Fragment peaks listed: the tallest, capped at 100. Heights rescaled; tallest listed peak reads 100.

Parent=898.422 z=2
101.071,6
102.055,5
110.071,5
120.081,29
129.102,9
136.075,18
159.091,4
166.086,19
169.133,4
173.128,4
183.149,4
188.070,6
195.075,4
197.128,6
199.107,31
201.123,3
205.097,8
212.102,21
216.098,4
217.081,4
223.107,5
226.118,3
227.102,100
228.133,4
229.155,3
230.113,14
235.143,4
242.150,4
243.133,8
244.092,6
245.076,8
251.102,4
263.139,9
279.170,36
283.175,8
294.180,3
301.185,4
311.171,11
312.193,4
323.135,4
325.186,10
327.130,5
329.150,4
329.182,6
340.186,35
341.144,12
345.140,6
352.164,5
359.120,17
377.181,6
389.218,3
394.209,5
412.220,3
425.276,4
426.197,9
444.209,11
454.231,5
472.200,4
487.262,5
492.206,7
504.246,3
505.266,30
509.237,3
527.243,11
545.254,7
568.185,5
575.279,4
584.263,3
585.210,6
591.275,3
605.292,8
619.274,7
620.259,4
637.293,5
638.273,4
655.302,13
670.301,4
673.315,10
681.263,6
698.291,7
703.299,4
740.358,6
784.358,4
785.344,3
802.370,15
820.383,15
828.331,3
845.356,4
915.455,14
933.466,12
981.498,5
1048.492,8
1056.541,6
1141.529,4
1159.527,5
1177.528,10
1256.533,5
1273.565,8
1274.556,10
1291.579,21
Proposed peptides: {"AGTVDTQFIDENPELF": "very high, 99%"}
Mods: none
Formula: C80H118N18O29
Theoretical neutral mass: 1794.8312 Da
Explained intensity: 52%
Cleavages seen: 12 of 15
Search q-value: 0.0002
Protein: Pyruvate carboxylase, mitochondrial (PC, P11498)
Residues: 473-488
Species: Homo sapiens
Assigned peaks: 279.170 [y2+], 340.186 [internal PEL], 505.266 [y4+], 120.081 [imm F], 1291.579 [b12+], 212.102 [b3-H2O+], 166.086 [y1+], 359.120 [internal DEN], 802.370 [b8-H2O+], 820.383 [b8+], 915.455 [b9-H2O+], 230.113 [b3+], 655.302 [b7-H2O+], 933.466 [b9+], 341.144 [internal ENP], 444.209 [b5+], 311.171 [b4-H2O+], 527.243 [b6-H2O+], 1274.556 [b12-NH3+], 673.315 [b7+], 1177.528 [b11+], 426.197 [b5-H2O+], 1048.492 [b10+], 1273.565 [b12-H2O+], 545.254 [b6+], 492.206 [internal DTQF], 101.071 [a2+], 377.181 [internal TQF], 329.182 [b4+], 345.140 [internal DTQ], 1159.527 [b11-H2O+], 327.130 [internal DTQ-H2O], 454.231 [internal NPEL], 102.055 [imm E], 472.200 [internal IDEN], 301.185 [a4+], 323.135 [internal ENP-H2O], 504.246 [internal QFID], 389.218 [internal QFI]

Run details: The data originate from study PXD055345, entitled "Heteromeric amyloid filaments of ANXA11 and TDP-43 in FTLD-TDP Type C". The sample was prepared from Homo sapiens. The sample: material: prefrontal cortex, sarkosyl-insoluble filament extract; clinical group: FTLD-TDP type C; extract: sarkosyl-insoluble, chymotrypsin digest; fraction: 1. Digestion was done with chymotrypsin. Spectra from Q Exactive Plus, fragmentation method HCD.